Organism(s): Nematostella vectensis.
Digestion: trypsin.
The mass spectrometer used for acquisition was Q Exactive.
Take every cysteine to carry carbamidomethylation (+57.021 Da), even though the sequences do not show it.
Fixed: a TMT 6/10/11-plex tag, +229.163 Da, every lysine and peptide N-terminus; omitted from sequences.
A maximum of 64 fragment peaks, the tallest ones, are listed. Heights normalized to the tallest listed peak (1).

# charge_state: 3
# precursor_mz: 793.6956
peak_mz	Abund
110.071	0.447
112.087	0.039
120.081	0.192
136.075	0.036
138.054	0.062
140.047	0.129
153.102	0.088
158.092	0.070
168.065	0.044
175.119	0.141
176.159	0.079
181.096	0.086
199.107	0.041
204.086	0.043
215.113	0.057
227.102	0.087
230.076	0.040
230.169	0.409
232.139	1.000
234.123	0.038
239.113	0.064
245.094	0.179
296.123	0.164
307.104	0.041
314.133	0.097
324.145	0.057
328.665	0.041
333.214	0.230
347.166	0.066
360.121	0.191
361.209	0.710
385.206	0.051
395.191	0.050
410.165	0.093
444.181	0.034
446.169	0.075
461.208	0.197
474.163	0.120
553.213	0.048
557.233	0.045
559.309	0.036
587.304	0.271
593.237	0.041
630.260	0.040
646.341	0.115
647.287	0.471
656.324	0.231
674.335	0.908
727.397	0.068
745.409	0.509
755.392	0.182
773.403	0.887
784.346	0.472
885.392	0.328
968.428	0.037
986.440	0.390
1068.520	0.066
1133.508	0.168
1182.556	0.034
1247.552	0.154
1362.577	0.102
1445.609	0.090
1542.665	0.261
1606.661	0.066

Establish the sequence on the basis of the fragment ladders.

Since the precursor at m/z 793.6956 has charge 3+, its neutral mass is 2378.065 Da.

y series, C-terminal end first, starting from the mass of water plus a proton (19.018):
y1 175.119: +156.101 = R
y2 232.139: +57.020 = G
y3 347.166: +115.027 = D
y4 461.208: +114.042 = N
y5 647.287: +186.079 = W
y6 784.346: +137.059 = H
y7 885.392: +101.046 = T
y8 986.440: +101.048 = T
y9 1133.508: +147.068 = F
y10 1247.552: +114.044 = N
y11 1362.577: +115.025 = D
y13 1606.661: +244.084 = maybe D + E, or M(+15.99) + P; order not shown
Whole peptide (MH+) minus the last y ion: 772.41 = residues left unassigned

Series: b; read from: N-terminus; start: a proton (1.007):
b1 361.209: +360.202 = M with the terminal +229.16
b3 587.304: +226.095 = maybe E + P; order not shown
b4 674.335: +87.031 = S
b5 773.403: +99.068 = V

Partial sequence: M<226.095>SV<244.084>DNFTTHWNDGR.

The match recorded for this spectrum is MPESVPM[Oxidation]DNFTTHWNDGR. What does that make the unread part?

226.095 Da is PE, whose residues add up to 226.095.
244.084 Da is PM[Oxidation], whose residues add up to 244.088.
The peptide's calculated mass is 2378.062 Da.

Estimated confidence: 99%
Matched peaks: 110.071 [imm(H)]; 112.087 [imm(R-NH3)]; 120.081 [imm(F)]; 158.092 [y1-NH3+]; 175.119 [y1+]; 199.107 [internal PE-CO]; 215.113 [y2-NH3+]; 227.102 [internal PE]; 230.076 [internal DN]; 230.169 [tag ion]; 232.139 [y2+]; 239.113 [internal TH]; 245.094 [internal PM[Oxidation]]; 296.123 [internal PES-H2O]; 314.133 [internal PES]; 324.145 [y5++]; 333.214 [a1+]; 347.166 [y3+]; 360.121 [internal PM[Oxidation]D]; 361.209 [b1+]; 444.181 [y4-NH3+]; 461.208 [y4+]; 474.163 [internal PM[Oxidation]DN]; 553.213 [internal HWND]; 559.309 [a3+]; 587.304 [b3+]; 630.260 [y5-NH3+]; 646.341 [a4+]; 647.287 [y5+]; 656.324 [b4-H2O+]; 674.335 [b4+]; 745.409 [a5+]; 755.392 [b5-H2O+]; 773.403 [b5+]; 784.346 [y6+]; 885.392 [y7+]; 968.428 [y8-H2O+]; 986.440 [y8+]; 1068.520 [b8-CH4SO+]; 1133.508 [y9+]; 1182.556 [b9-CH4SO+]; 1247.552 [y10+]; 1362.577 [y11+]; 1445.609 [y12-CH4SO+]; 1542.665 [y13-CH4SO+]; 1606.661 [y13+]